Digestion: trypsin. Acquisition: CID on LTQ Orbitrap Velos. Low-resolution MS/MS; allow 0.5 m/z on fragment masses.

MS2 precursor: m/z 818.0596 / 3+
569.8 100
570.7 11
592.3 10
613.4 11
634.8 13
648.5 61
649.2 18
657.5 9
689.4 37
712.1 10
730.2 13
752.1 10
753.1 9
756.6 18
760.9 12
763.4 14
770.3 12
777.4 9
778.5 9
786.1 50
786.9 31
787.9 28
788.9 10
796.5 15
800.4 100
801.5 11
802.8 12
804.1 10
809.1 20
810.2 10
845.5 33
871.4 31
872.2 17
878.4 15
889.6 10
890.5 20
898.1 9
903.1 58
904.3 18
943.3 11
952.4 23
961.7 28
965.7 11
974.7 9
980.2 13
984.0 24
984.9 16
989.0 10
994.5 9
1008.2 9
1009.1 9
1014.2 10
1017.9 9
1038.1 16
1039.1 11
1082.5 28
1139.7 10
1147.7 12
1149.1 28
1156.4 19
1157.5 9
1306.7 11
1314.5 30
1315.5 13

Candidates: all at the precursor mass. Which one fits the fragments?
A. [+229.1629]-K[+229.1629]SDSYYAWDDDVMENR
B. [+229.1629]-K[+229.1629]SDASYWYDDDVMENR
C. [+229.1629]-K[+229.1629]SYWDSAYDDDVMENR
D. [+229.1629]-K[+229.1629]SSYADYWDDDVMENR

Candidate C. Matched b and y ions per candidate: 14 for A, 15 for B, 17 for C and 12 for D.

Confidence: very strong, 99%
Marked peaks:
y5 648.5
y6 763.4
y7 878.4
y9 1156.4
y11 1314.5
b6++ 613.4
b10++ 845.5
b11++ 903.1
b12++ 952.4
b13++ 1017.9
b14++ 1082.5
b15++ 1139.7
b5++ or y9-H2O++ 569.8
y9 isotope 1157.5
y11 isotope 1315.5